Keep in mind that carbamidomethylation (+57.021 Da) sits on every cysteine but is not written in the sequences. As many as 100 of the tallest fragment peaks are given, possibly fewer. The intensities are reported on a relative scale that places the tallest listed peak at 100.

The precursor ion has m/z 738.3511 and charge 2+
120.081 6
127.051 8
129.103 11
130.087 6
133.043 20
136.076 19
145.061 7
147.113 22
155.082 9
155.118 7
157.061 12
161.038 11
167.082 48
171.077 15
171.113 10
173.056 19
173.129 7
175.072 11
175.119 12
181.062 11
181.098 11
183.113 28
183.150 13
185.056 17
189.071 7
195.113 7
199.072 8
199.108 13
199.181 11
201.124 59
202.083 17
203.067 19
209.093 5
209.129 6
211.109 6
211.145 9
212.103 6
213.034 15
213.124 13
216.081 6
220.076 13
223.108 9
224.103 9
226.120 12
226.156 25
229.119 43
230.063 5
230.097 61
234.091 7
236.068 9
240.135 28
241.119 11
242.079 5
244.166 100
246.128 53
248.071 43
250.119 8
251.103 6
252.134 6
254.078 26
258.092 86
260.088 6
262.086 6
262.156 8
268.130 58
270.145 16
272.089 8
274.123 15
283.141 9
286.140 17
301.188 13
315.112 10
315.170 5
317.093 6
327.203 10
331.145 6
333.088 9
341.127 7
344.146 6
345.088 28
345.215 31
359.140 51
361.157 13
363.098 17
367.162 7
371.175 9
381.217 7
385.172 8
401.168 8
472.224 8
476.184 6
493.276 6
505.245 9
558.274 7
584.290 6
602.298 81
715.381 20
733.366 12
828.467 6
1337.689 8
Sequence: GDLDSCILPCTPK
P(correct): 0.99
Elemental formula: C61H102N16O22S2 | Monoisotopic mass: 1474.6796 Da | Bond coverage: 10 of 12 | Species: Mytilus galloprovincialis
Marked peaks: {"244.166": "y2", "602.298": "y5", "268.130": "b3-H2O", "359.140": "PCT internal", "345.215": "y3", "345.088": "DSC-H2O internal", "226.156": "y2-H2O", "147.113": "y1", "133.043": "imm. C(cam)", "715.381": "y6", "173.056": "b2", "286.140": "b3", "363.098": "DSC internal", "361.157": "SCI internal", "129.103": "y1-H2O", "327.203": "y3-H2O", "371.175": "LPC internal", "505.245": "y4", "472.224": "LPCT internal", "401.168": "b4", "145.061": "a2", "341.127": "PCT-H2O internal", "584.290": "y5-H2O", "828.467": "y7", "476.184": "LDSC internal", "130.087": "y1-NH3", "344.146": "DLD internal"}

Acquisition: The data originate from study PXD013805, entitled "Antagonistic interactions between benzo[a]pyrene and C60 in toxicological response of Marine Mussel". Organism(s): Mytilus galloprovincialis. The sample: material: digestive gland. The digestion used trypsin. Acquired on LTQ Orbitrap Velos.